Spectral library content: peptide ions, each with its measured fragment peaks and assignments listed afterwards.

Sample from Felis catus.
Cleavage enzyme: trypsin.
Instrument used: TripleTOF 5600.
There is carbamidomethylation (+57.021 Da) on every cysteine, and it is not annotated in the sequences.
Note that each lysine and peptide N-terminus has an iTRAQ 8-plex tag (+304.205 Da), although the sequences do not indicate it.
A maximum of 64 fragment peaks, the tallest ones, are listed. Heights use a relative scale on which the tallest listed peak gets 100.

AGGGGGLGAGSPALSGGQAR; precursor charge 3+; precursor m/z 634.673
141.10	16.0
145.06	7.7 "int(GS)"
158.10	6.4 "y_1-NH3"
160.10	5.1
162.10	12.2
163.10	10.9
169.10	12.2
175.12	16.0 "y_1"
201.18	6.6
203.18	7.2
219.19	6.4
224.10	7.0
246.16	5.1 "y_2"
274.16	9.8
313.15	4.8 "int(AGSP)"
331.18	7.0
362.23	4.7
376.24	12.7
376.25	7.7 "b_1"
376.26	8.4
386.19	5.0
416.24	9.6
431.23	8.3 "y_4"
433.26	9.9
488.26	21.9 "y_5"
490.28	8.3
491.27	5.8
500.28	5.1
547.31	7.0 "b_4"
558.27	5.6 "y_6-NH3"
575.28	28.4 "y_6"
575.31	19.3
604.32	6.6
604.35	5.1
661.36	100.0 "b_6"
661.40	7.7
662.34	7.0
671.35	5.8 "y_7-NH3"
688.35	12.8
688.39	31.7
746.45	12.2 "a_7"
759.39	13.5
759.43	25.7
774.40	8.5
774.44	12.8
774.44	7.4 "b_7"
774.46	8.3
831.43	17.2
831.47	44.4 "b_8"
839.45	5.1 "y_9-NH3"
856.42	9.0
856.45	9.6
856.46	14.9 "y_9"
856.47	6.1
856.48	70.2
902.51	12.5 "b_9"
943.49	6.9 "y_10"
959.52	9.6 "b_10"
1000.52	9.6 "y_11"
1000.55	9.6
1028.52	9.9
1046.57	7.7 "b_11"
1128.58	8.2 "y_13"
1267.68	9.9
Confidence in the match: 99%

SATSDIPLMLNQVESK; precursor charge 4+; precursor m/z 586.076
136.08	5.8
139.09	4.7
141.10	4.9
143.11	5.4
145.11	7.3
147.11	5.4
149.11	4.4
183.11	4.7
183.15	22.8
201.18	17.9
203.18	10.4
205.19	8.1
211.14	31.1
217.14	6.2
219.19	11.8
221.19	7.1
223.20	5.6
226.08	4.2
228.13	5.4
229.13	3.8
243.10	5.6
245.13	7.4
280.12	3.9
305.20	6.6
305.22	3.5
342.19	20.2 "int(PLM)"
374.23	13.3
392.24	15.4 "b_1"
418.30	4.1
427.27	5.0
431.19	4.0
435.28	3.7 "a_2"
445.27	5.9 "b_2-H2O"
451.32	23.3 "y_1"
455.27	4.4 "int(IPLM)"
463.28	21.1 "b_2"
468.27	5.1
508.34	3.5
520.29	3.5
538.32	5.8
538.35	25.3 "y_2"
538.36	10.0
547.31	3.7
552.29	5.3
564.34	6.6 "b_3"
569.30	6.1
633.35	6.5 "b_4-H2O"
649.37	4.4
649.39	9.4 "y_3-H2O"
651.36	7.7 "b_4"
667.36	5.6
667.39	26.0 "y_3"
667.41	4.0
668.39	5.2
697.36	7.6
697.40	4.0
748.39	4.4 "b_5-H2O"
766.37	100.0
766.40	93.1 "b_5"
766.46	7.3 "y_4"
879.44	11.2
879.47	13.2 "b_6"
879.49	14.1
1121.65	4.1 "y_7"
Confidence in the match: 99%